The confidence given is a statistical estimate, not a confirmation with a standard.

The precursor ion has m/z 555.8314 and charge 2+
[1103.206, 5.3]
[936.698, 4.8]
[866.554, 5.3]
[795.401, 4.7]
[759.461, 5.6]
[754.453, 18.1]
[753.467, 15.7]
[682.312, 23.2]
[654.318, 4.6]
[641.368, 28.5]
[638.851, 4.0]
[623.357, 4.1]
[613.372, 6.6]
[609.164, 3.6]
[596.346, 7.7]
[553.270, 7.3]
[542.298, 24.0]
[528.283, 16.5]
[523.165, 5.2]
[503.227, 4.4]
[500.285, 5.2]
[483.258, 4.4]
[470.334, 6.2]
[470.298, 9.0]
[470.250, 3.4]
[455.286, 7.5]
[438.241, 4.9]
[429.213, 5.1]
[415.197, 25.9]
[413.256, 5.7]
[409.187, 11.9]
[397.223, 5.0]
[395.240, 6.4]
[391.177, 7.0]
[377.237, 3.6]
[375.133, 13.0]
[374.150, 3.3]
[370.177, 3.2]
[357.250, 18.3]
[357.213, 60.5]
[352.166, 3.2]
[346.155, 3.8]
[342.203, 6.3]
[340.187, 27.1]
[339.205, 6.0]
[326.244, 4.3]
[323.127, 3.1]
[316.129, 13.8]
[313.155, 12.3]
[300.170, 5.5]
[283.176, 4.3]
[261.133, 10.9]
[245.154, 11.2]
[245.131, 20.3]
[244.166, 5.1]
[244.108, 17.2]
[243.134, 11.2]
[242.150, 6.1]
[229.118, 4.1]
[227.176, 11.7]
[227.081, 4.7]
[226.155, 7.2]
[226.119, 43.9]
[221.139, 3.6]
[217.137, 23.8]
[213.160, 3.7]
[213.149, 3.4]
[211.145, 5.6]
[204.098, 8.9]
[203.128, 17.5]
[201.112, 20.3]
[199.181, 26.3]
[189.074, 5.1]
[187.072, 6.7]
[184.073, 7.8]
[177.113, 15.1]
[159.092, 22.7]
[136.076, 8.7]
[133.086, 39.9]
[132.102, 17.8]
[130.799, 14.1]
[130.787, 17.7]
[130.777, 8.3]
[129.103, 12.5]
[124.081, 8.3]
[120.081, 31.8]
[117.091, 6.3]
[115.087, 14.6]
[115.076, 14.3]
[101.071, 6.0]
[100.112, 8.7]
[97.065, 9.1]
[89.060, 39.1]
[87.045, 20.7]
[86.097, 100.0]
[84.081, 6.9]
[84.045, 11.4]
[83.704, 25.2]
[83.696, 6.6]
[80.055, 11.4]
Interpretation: LLWEVLPQL
Confidence in the match: 99%
Could also be: none
Formula: C55H87N11O13
Matched intensity: 36%
Bond coverage: 6 of 8
Organism: Homo sapiens
Precursor neutral mass: 1109.648 Da
Order taken from the database: P7-Q8
Fragment ions:
| m/z | ion |
|---|---|
| 132.10 | y1 |
| 357.21 | y3 |
| 470.30 | y4 |
| 227.18 | b2 |
| 413.26 | b3 |
| 542.30 | b4 |
| 641.37 | b5 |
| 754.45 | b6 |
| 242.15 | y2-H2O |
| 243.13 | y2-NH3 |
| 339.21 | y3-H2O |
| 340.19 | y3-NH3 |
| 623.36 | b5-H2O |
| 199.18 | a2 |
| 613.37 | a5 |
| 342.20 | int(EVL) |
| 415.20 | int(WEV) |
| 429.21 | int(LWE) |
| 528.28 | int(LWEV) |
| 84.05 | immonium E-H2O |
| 86.10 | immonium L/I |
| 101.07 | immonium Q |
| 159.09 | immonium W |

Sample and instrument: Sample source (organism): Homo sapiens. Enzyme: none (no digestion step). Mass spectrometer: Q Exactive HF.